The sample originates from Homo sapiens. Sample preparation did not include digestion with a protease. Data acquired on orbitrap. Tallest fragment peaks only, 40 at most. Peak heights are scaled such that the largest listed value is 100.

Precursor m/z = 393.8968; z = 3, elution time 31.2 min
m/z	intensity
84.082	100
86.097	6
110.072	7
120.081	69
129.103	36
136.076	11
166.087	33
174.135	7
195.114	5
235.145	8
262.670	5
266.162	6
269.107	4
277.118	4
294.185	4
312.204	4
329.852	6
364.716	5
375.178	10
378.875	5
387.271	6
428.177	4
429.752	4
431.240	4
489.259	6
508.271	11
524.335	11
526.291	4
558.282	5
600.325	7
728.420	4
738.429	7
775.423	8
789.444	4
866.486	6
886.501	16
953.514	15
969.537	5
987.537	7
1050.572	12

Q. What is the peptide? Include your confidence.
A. KYVKVMHKF
Assignment confidence: confident

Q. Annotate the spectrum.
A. {"Imm-K-NH3": 84.08, "Imm-H": 110.07, "Imm-F": 120.08, "Imm-Y": 136.08, "y1": 166.09, "y2": 294.19, "y3": 431.24, "y8^2": 526.29, "y6": 789.44, "b7": 886.50}